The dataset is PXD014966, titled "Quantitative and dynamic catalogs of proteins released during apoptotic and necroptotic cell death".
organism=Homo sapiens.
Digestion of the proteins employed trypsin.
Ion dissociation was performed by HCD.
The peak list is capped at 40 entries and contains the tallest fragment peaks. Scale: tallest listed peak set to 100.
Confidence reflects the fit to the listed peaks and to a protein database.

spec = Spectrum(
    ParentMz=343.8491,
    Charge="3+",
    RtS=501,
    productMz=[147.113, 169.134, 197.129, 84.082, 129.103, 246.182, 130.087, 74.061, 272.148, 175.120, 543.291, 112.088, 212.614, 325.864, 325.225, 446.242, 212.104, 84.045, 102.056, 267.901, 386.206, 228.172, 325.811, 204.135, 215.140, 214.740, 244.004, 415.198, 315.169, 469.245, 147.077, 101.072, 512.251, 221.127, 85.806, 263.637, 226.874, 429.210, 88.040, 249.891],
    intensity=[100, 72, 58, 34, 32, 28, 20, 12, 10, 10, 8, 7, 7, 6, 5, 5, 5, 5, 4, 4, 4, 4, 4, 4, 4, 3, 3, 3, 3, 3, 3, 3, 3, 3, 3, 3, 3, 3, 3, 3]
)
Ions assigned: 147.113 y1 +K, 74.061 y1 2+, 204.135 y2 +G, 446.242 y4 +NQ, 543.291 y5 +P, 272.148 y5 2+, 386.206 b4, 129.103 y1-H2O, 130.087 y1-NH3, 315.169 y3-NH3, 429.210 y4-NH3, 263.637 y5-NH3 2+, 469.245 b5-H2O, 84.045 imm. E-H2O, 84.082 imm. K-NH3, 101.072 imm. Q, 102.056 imm. E
Match: KAEGTPNQGK (confidence 0.99)
Molecular formula: C42H72N14O16
Theoretical neutral mass: 1028.5251 Da
Error: +0.4 ppm
Cleavages seen: 5 of 9
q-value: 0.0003
Protein's organism: Homo sapiens
Observed mass: 1028.525 Da